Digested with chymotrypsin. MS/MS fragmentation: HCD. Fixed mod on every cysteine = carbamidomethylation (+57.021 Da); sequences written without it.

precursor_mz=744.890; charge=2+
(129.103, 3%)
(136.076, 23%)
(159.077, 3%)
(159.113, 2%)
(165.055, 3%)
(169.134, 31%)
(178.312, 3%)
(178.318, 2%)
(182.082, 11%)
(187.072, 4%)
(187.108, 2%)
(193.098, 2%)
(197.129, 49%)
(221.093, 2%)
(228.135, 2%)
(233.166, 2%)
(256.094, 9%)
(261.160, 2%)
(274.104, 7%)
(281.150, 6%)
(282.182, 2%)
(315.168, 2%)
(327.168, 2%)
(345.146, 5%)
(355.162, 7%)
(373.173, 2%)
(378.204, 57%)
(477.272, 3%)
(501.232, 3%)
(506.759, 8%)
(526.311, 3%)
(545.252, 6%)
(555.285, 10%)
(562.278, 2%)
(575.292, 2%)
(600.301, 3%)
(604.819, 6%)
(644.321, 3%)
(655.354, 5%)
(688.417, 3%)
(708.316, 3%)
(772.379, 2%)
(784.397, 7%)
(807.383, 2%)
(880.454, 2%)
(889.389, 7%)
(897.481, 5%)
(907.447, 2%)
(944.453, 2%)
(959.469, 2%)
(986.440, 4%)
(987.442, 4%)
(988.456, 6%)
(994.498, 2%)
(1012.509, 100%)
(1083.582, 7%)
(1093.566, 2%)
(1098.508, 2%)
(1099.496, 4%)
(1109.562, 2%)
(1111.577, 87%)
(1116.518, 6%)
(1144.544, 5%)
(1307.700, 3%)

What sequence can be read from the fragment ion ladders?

For precursor m/z 744.890 and charge 2+: neutral mass 1487.765 Da.

Series: y; read from: C-terminus; start: water plus a proton (19.018):
y1 182.082: +163.064 = Y
y2 281.150: +99.068 = V
y3 378.204: +97.054 = P
y4 477.272: +99.068 = V
The whole peptide (MH+) lies 1011.50 above the last y ion, matching a gap that this step does not resolve

Beginning at a proton (1.007), read the b ions from the N-terminus:
b 526.311: +525.304 = a gap that this step does not resolve
b 655.354: +129.043 = E
b 784.397: +129.043 = E
b 897.481: +113.084 = L/I
b 1012.509: +115.028 = D
b 1111.577: +99.068 = V
b 1307.700: +196.123 = maybe P + V; order not shown
Last b ion to whole peptide (MH+, less water): 163.06 = Y

These singly charged ions give only part of the sequence: {525.304}EELDVPVY. L = Leu or Ile.

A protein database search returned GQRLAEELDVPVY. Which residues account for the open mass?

525.304 Da is GQRLA, whose residues add up to 525.302.
The peptide's calculated mass is 1487.762 Da.

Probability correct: 99%
Matched peaks:
1012.51: b9+
1111.58: b10+
378.20: y3+
197.13: internal-VP
169.13: internal-VP-CO
136.08: immonium Y
182.08: y1+
506.76: b9++
784.40: b7+
1083.58: a10+
604.82: b11++
281.15: y2+
897.48: b8+
655.35: b6+
477.27: y4+
1307.70: b12+
526.31: b5+
1093.57: b10-H2O+
994.50: b9-H2O+
880.45: b8-NH3+
Likely also present: DASVQVKACAGGYY [z=2] - b2+ 187.07, b3+ 274.10, y2+ 345.15, b4+ 373.17, b5+ 501.23, b6+ 600.30, y8+ 889.39, b9+ 959.47, y9+ 988.46, y10+ 1116.52, b12+ 1144.54